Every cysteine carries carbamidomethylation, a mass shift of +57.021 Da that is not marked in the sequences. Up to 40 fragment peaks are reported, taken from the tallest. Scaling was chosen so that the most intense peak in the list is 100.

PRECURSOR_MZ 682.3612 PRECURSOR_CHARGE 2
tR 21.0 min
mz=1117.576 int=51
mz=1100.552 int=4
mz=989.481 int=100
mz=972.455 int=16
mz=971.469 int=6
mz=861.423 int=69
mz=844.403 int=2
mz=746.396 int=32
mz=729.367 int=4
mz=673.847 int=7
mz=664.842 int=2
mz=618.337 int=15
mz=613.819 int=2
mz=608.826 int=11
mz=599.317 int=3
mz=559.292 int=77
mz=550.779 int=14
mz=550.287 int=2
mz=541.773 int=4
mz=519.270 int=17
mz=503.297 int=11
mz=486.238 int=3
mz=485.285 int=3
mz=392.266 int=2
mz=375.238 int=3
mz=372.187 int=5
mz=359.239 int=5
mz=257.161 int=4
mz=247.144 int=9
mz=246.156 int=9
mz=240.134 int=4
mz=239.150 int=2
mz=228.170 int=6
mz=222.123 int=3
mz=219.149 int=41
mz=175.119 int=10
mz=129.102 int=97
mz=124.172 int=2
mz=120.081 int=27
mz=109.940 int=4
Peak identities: 175.119 = y(1); 246.156 = y(2); 359.239 = y(3); 519.270 = y(4); 861.423 = y(7); 989.481 = y(8); 1117.576 = y(9); 559.292 = y(9)++; 608.826 = y(10)++; 247.144 = b(2); 375.238 = b(3); 503.297 = b(4); 844.403 = y(7)-NH3; 971.469 = y(8)-H2O; 972.455 = y(8)-NH3; 486.238 = y(8)-H2O++; 550.287 = y(9)-H2O++; 485.285 = b(4)-H2O; 1100.552 = b(9)-H2O; 550.779 = b(9)-H2O++; 219.149 = a(2); 673.847 = precursor-NH3++; 228.170 = internal VK; 257.161 = internal KQ; 372.187 = internal KQD; 120.081 = imm F
Best hit: FVKQDQVCIAR, 0.99
Modifications: only the fixed ones
Elemental formula: C59H98N18O17S
Theoretical neutral mass: 1362.7078 Da
Precursor error: +0.0 ppm
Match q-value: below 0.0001
Neutral mass: 1362.708 Da
Order not fixed by the main ion series: D5-V7

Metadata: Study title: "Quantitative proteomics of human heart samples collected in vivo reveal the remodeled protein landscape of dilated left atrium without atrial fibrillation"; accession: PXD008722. The biological material was derived from Homo sapiens. Conditions of this sample: material: right atrium biopsy; clinical group: mitral valve regurgitation; fraction: 5. The proteins were cleaved with trypsin. How were the spectra acquired? On Q Exactive, using HCD.